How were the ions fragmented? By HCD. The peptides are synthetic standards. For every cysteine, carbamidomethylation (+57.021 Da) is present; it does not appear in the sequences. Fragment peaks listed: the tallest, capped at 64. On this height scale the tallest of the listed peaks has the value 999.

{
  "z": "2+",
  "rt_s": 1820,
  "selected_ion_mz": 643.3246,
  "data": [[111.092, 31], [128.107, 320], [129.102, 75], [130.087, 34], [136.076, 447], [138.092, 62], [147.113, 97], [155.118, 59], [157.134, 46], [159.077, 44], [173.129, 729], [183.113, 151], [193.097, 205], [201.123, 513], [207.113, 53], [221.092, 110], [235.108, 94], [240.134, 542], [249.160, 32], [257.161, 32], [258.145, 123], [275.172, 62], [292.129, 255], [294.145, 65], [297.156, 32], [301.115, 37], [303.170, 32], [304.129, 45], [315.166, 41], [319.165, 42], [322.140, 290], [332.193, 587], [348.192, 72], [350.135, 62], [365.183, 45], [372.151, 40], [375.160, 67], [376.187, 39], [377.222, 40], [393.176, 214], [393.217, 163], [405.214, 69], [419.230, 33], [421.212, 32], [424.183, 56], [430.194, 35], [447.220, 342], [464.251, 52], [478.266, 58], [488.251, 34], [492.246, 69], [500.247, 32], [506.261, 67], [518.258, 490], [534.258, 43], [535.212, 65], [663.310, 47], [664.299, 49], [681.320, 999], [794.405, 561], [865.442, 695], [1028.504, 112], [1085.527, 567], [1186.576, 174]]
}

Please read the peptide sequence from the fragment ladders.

The precursor m/z of 643.3246 at charge 2+ translates to a neutral mass of 1284.635 Da.

The y series is read from the C-terminus and starts from water plus a proton (19.018):
y1 147.113: +128.095 = K
y2 275.172: +128.059 = Q
y3 332.193: +57.021 = G
y4 447.220: +115.027 = D
y5 518.258: +71.038 = A
y6 681.320: +163.062 = Y
y7 794.405: +113.085 = L/I
y8 865.442: +71.037 = A
y9 1028.504: +163.062 = Y
y10 1085.527: +57.023 = G
y11 1186.576: +101.049 = T
Remainder from the last y ion to MH+: 99.07 = V

Reading the b ions from the N-terminus, with a proton (1.007) as the start:
b2 201.123: +200.116 = a mass that would fit L/I + S, or T + V
b3 258.145: +57.022 = G
b4 421.212: +163.067 = Y
b5 492.246: +71.034 = A

Match: VTGYAIYADGQK, calculated mass 1284.635 Da. The ladders do not distinguish L from I.

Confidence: very high
Explained peaks: 147.113 (y1), 275.172 (y2), 332.193 (y3), 447.220 (y4), 518.258 (y5), 681.320 (y6), 794.405 (y7), 865.442 (y8), 1028.504 (y9), 1085.527 (y10), 1186.576 (y11), 201.123 (b2), 258.145 (b3), 421.212 (b4), 492.246 (b5), 129.102 (y1-H2O), 130.087 (y1-NH3), 257.161 (y2-H2O), 315.166 (y3-NH3), 430.194 (y4-NH3), 500.247 (y5-H2O), 663.310 (y6-H2O), 664.299 (y6-NH3), 534.258 (y10-H2O^2), 183.113 (b2-H2O), 240.134 (b3-H2O), 173.129 (a2), 393.217 (a4), 464.251 (a5), 159.077 (internal TG), 193.097 (internal GY-CO), 207.113 (internal YA-CO), 221.092 (internal GY), 235.108 (internal YA), 292.129 (internal GYA), 301.115 (internal DGQ), 304.129 (internal TGY-H2O), 322.140 (internal TGY), 348.192 (internal YAI), 350.135 (internal YAD), 372.151 (internal ADGQ), 393.176 (internal TGYA), 405.214 (internal GYAI), 419.230 (internal AIYA), 136.076 (imm Y)